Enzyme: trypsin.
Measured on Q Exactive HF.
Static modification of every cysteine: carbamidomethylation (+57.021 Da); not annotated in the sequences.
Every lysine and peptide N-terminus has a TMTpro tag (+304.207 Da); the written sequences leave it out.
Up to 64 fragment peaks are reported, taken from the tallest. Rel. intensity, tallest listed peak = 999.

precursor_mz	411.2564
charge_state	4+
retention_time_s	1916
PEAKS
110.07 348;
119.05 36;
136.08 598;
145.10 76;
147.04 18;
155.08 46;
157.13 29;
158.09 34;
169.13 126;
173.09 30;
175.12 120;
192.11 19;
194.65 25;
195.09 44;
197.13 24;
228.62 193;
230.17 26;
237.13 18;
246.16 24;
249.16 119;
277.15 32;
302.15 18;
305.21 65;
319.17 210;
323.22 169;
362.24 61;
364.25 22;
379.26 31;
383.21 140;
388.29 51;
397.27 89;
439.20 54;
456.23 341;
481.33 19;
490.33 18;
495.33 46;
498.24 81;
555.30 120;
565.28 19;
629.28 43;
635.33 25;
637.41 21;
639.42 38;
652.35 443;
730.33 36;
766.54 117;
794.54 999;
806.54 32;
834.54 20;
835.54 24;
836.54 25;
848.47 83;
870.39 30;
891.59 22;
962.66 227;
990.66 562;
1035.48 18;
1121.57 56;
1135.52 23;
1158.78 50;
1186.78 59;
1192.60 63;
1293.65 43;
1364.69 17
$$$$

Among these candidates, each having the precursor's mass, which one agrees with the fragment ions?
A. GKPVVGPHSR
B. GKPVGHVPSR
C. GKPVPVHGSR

Answer: C
Count the b and y ions that match: 7 for A, 7 for B and 12 for C.

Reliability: very strong
Interpreted peaks:
- b2, 794.54
- b4, 990.66
- y6, 652.35
- H immonium, 110.07
- y4, 456.23
- a4, 962.66
- y3, 319.17
- y4++, 228.62
- PV-CO internal, 169.13
- y5, 555.30
- y1, 175.12
- a2, 766.54
- y8, 848.47
- cleaved tag, 305.21
- b1, 362.24
- b6, 1186.78
- y4-NH3, 439.20
- a6, 1158.78
- HG internal, 195.09
- y1-NH3, 158.09
- y6-NH3, 635.33
- PV internal, 197.13
- b3, 891.59
- y3-NH3, 302.15
- VH internal, 237.13
Apparently also in the isolation window: YLATASTMDHAR [z=4] - y2 246.16, y3 383.21, y4 498.24, y5 629.28, y6 730.33